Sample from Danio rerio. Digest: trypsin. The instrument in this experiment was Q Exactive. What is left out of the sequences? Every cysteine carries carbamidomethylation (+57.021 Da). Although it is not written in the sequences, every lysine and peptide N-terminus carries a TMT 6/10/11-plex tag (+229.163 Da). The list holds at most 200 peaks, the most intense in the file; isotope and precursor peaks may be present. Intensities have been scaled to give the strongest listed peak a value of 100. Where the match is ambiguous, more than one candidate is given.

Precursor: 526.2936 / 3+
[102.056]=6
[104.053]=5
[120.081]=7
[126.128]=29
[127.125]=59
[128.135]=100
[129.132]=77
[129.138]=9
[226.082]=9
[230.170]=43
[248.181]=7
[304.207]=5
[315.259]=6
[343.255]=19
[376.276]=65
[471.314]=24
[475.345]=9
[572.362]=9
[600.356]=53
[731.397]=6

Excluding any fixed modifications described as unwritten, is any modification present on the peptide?
No reportable modification.

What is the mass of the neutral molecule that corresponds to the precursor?
Mass (neutral) 1575.859 Da, computed as (m/z − 1.00728) × 3.

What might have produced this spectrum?
LQEMENQVK (99%)

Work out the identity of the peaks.
ion	m/z
imm E	102.056
imm M	104.053
tag reporter	126.128
tag reporter	127.125
tag reporter	128.135
tag reporter	129.132
tag reporter	129.138
tag ion	230.170
a1	315.259
b1	343.255
y1	376.276
b2	471.314
y2	475.345
a3	572.362
b3	600.356
b4	731.397

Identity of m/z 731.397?
Assignment for m/z 731.397: b4, i.e. the first 4 residues (LQEM), charge 1+.

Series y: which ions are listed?
y1 and y2.